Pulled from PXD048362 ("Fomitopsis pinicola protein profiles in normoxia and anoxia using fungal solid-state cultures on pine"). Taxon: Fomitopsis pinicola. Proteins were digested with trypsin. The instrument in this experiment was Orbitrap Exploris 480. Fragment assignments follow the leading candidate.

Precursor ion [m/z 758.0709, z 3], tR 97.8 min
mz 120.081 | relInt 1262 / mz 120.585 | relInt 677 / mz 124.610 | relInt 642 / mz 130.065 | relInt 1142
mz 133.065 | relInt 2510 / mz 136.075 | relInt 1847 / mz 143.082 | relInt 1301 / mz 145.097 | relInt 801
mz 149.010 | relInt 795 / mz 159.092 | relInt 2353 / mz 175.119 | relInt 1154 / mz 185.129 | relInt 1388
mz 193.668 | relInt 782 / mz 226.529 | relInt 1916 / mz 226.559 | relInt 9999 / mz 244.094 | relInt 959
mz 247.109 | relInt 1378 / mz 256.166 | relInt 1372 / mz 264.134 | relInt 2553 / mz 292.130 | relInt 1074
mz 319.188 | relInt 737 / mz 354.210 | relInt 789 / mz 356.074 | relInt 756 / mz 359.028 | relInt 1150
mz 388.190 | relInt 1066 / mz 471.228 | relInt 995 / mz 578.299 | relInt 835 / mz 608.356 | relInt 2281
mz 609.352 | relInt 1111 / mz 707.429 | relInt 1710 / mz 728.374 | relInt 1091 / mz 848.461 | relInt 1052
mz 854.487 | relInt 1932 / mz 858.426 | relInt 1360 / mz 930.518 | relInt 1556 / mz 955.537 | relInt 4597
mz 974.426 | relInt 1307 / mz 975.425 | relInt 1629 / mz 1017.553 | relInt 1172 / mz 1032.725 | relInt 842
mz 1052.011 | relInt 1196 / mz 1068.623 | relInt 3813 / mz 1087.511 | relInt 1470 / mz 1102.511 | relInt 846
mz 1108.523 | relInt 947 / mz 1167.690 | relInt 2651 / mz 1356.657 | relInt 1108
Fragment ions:
608.356	y5
707.429	y6 +V
354.210	y6++
854.487	y7 +F
955.537	y8 +T
1068.623	y9 +I
1167.690	y10 +V
848.461	y15++
292.130	b2 +QY
388.190	b3-NH3
974.426	b9-H2O
975.425	b9-NH3
1087.511	b10-H2O
264.134	a2
244.094	int(NE)
120.081	F immonium
136.075	Y immonium
ID: QYLTAGDNELVITFVSAFRK
Match probability: 90%
Modified residues: none; Calculated mass: 2271.1899 Da; Explained intensity: 42%; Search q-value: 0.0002; Stretches of unproven order: Q1-Y2, L3-A5, G6-L10, S16-K20